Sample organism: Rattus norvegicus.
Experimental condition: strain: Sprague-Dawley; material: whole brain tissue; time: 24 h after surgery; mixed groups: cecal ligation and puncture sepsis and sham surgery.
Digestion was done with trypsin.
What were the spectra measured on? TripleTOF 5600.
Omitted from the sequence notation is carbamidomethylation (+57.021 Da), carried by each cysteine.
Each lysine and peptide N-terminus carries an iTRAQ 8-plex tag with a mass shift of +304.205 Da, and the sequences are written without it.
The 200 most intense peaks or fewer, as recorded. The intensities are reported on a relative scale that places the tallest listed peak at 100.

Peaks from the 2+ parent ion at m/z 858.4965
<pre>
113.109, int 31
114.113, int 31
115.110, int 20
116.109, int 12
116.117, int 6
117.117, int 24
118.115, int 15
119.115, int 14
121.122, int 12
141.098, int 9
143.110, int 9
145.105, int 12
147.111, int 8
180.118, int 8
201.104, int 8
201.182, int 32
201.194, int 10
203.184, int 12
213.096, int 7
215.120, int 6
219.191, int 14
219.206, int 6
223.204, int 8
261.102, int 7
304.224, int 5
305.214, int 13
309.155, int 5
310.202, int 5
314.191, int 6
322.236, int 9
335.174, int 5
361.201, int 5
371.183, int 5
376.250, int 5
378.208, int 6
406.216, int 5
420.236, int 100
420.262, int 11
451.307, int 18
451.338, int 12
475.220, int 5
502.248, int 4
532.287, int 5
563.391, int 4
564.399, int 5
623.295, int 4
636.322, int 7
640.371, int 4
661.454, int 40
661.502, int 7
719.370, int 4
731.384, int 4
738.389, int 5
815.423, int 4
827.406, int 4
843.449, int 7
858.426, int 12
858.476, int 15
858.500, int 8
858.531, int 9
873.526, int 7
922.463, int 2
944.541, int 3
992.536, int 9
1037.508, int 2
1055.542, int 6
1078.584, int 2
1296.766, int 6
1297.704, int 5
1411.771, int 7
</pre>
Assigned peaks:
mz,ion
564.399,y2 +LK
661.454,y3 +P
873.526,y5 +PD
1296.766,y10
420.236,b1 +D
843.449,b6
1055.542,b8 +PD
640.371,y10-NH3++
1037.508,b8-H2O
305.214,intact tag
113.109,tag reporter
114.113,tag reporter
115.110,tag reporter
116.109,tag reporter
116.117,tag reporter
117.117,tag reporter
118.115,tag reporter
119.115,tag reporter
121.122,tag reporter
Interpretation: DPGPTAPDPLK, 90%
PTMs: only the fixed ones; Chemical formula: C63[13C]14H126N18[15N]2O23; Calculated monoisotopic mass: 1714.9715 Da; Explained intensity: 48%; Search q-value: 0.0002; Protein match: Microtubule-associated protein 6 (Map6, Q63560); Protein positions: 909-919; Order taken from the database: P2-A6, P7-D8, L10-K11